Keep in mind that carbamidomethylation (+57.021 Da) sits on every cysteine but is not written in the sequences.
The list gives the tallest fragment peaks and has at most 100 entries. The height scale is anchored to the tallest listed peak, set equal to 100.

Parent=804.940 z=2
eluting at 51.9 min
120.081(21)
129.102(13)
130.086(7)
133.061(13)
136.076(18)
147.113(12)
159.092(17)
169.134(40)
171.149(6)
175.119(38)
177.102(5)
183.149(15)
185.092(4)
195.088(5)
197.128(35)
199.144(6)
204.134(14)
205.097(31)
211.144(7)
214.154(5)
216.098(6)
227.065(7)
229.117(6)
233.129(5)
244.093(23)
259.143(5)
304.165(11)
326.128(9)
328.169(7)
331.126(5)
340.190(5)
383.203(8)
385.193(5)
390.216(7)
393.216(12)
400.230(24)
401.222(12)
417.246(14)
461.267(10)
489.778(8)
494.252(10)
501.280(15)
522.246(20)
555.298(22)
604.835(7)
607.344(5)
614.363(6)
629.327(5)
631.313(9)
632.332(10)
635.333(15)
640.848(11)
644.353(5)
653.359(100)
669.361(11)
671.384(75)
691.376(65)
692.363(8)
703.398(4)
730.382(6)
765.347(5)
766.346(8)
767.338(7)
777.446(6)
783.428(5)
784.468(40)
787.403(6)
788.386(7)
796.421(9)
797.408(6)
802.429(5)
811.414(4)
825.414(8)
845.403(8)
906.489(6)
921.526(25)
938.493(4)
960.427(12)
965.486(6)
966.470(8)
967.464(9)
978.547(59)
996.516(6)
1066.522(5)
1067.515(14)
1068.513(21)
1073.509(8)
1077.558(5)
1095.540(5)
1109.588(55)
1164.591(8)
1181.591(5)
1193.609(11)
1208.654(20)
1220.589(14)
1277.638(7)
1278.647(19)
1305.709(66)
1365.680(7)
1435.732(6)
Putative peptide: FGVPVMGHIGLTPQR, 99%
Molecular formula: C73H117N21O18S
Calculated monoisotopic mass: 1607.8606 Da
Order taken from the database: F1-G2, P13-Q14
Peak assignments: Imm-F (120.081) | VP-28 internal (169.134) | y1 (175.119) | a2 (177.102) | GH internal (195.088) | VP internal (197.128) | b2 (205.097) | b3 (304.165) | MGH internal (326.128) | PVM internal (328.169) | PVMG internal (385.193) | y3 (400.230) | b4 (401.222) | y8^2 (461.267) | y9^2 (489.778) | y4 (501.280) | PVMGH internal (522.246) | y10^2 (555.298) | y11^2 (604.835) | y5 (614.363) | PVMGHI internal (635.333) | y12-18^2 (644.353) | y12^2 (653.359) | y6 (671.384) | y7 (784.468) | p-17^2 (796.421) | a8 (797.408) | b8 (825.414) | y8 (921.526) | b9 (938.493) | y9 (978.547) | y10 (1109.588) | y11 (1208.654) | y12 (1305.709)

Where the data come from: Sample conditions: organism: Metallosphaera javensis; material: whole cells; treatment: none (host monoculture). Peptides were produced with trypsin as the protease. The instrument was Orbitrap Exploris 480, and the fragmentation method was HCD.